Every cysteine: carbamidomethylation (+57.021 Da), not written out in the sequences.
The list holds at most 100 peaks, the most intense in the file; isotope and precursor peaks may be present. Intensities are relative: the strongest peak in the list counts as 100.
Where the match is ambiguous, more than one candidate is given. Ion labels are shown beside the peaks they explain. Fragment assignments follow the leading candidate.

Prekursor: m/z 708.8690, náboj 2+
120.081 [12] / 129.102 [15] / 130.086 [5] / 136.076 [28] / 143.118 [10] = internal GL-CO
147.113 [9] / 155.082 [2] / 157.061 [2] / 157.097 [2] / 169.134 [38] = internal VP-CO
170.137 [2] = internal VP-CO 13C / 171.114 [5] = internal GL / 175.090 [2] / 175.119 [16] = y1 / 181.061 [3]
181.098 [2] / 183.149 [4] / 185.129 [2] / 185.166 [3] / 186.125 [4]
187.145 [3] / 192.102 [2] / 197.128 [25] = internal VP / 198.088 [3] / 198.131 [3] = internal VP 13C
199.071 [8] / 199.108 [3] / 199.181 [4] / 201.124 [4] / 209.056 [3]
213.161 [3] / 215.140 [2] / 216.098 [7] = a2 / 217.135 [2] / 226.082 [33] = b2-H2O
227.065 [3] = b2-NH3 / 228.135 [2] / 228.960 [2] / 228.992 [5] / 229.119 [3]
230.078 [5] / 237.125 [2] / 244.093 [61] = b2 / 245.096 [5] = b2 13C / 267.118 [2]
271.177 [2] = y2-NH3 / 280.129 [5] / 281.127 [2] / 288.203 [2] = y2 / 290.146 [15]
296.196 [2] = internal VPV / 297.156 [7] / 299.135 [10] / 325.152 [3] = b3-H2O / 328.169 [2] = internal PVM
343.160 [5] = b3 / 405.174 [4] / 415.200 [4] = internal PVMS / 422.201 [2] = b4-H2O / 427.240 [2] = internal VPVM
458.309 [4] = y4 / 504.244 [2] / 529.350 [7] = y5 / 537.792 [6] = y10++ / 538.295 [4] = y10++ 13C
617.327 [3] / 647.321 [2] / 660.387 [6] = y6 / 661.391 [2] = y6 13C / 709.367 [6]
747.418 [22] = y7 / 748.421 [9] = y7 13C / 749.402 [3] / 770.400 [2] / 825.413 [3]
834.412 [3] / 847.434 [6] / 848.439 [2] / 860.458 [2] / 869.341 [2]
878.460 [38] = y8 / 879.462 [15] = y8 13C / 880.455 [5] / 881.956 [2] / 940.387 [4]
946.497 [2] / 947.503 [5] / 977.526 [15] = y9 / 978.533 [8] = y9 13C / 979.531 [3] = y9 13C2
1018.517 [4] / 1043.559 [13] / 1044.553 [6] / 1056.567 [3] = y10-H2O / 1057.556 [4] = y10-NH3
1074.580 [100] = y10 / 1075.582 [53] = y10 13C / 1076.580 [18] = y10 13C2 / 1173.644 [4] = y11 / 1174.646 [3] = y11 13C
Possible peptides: {"ENVPVMSMAGLIR": 0.99}
Modified residues: none; Formula: C60H105N17O18S2; Monoisotopic mass: 1415.7265 Da; Precursor error: -2.1 ppm; Bond coverage: 10 of 12; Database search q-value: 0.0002; Neutral mass: 1415.723 Da; Order not fixed by the main ion series: E1-N2, G10-L11

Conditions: The sample: organism: Metallosphaera javensis; material: whole cells; treatment: none (host monoculture). Digested with trypsin. Instrument: Orbitrap Exploris 480, HCD.